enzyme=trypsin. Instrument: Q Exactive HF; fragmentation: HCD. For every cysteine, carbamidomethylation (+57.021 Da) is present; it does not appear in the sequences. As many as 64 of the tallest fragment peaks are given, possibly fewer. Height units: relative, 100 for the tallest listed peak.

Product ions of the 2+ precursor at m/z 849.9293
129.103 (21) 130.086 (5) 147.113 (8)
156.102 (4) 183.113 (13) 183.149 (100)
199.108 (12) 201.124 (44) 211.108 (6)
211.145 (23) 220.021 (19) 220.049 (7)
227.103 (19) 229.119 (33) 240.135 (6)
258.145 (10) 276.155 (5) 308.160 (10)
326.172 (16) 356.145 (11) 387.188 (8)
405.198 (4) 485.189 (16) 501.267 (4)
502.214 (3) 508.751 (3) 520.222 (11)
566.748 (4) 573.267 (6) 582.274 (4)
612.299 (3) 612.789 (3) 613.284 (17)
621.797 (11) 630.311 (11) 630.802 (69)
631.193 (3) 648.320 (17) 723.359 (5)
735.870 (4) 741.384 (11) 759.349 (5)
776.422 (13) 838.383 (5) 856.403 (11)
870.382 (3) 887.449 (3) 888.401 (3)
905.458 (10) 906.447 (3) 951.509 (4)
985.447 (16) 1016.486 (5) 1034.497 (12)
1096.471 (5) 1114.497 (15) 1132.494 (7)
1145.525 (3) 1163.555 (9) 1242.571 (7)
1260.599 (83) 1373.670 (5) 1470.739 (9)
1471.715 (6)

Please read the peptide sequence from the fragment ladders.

The neutral mass calculated from the precursor m/z 849.9293 and charge 2+ is 1697.844 Da.

y ions read from the C-terminal end; the starting point is water plus a proton (19.018):
y1 147.113: +128.095 = K
y2 276.155: +129.042 = E
y3 405.198: +129.043 = E
y4 520.222: +115.024 = D
y5 648.320: +128.098 = K
y6 776.422: +128.102 = K
y7 905.458: +129.036 = E
y8 1034.497: +129.039 = E
y9 1163.555: +129.058 = E
y10 1260.599: +97.044 = P
y11 1373.670: +113.071 = L/I
y12 1470.739: +97.069 = P
How far from the last y ion to MH+? 228.11 = a gap that may be D + L/I, or E + V, or M + P (this step gives no order)

b series, N-terminal end first, starting from the mass of a proton (1.007):
b2 229.119: +228.112 = a gap that may be D + L/I, or E + V, or M + P (this step gives no order)
b3 326.172: +97.053 = P

From these steps alone: (228.112 Da)PLPEEEKKDEEK. Read L as L or I.

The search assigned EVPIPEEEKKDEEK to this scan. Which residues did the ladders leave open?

EV weighs 228.111, for the gap of 228.112.
The whole peptide comes to 1697.836 Da, against 1697.844 measured.

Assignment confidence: 0.99
Peak labels:
- 129.103: y1-H2O
- 130.086: y1-NH3
- 147.113: y1
- 183.149: PI-CO internal
- 199.108: PE-CO internal
- 201.124: a2
- 211.108: b2-H2O
- 211.145: PI internal
- 227.103: PE internal
- 229.119: b2
- 258.145: y2-H2O
- 276.155: y2
- 308.160: b3-H2O
- 326.172: b3
- 356.145: PEE internal
- 387.188: y3-H2O
- 405.198: y3
- 485.189: PEEE internal
- 501.267: EKKD internal
- 502.214: y4-H2O
- 508.751: y8-H2O++
- 520.222: y4
- 573.267: y9-H2O++
- 582.274: y9++
- 613.284: PEEEK internal
- 621.797: y10-H2O++
- 630.311: y5-H2O
- 630.802: y10++
- 648.320: y5
- 735.870: y12++
- 776.422: y6
- 887.449: y7-H2O
- 905.458: y7
- 1016.486: y8-H2O
- 1034.497: y8
- 1145.525: y9-H2O
- 1163.555: y9
- 1242.571: y10-H2O
- 1260.599: y10
- 1373.670: y11
- 1470.739: y12